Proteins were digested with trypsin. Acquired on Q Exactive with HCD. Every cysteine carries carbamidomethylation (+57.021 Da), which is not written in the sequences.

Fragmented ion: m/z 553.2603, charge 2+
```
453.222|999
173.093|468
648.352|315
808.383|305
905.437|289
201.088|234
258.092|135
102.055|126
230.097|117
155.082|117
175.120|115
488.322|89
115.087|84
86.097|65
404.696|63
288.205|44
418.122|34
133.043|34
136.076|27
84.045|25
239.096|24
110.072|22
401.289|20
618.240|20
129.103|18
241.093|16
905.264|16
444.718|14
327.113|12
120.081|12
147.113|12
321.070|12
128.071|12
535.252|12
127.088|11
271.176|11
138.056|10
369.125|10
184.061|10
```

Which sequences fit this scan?
AEPCCSIIR [99%]

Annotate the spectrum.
{"453.222": "y7++", "173.093": "a2", "648.352": "y5", "808.383": "y6", "905.437": "y7", "201.088": "b2", "258.092": "int. PC", "102.055": "E immonium", "230.097": "int. PC-CO", "175.120": "y1", "488.322": "y4", "86.097": "L/I immonium", "404.696": "y6++", "288.205": "y2", "418.122": "int. PCC", "133.043": "C(cam) immonium", "84.045": "E-H2O immonium", "401.289": "y3", "618.240": "int. PCCSI", "321.070": "int. CC", "271.176": "y2-NH3"}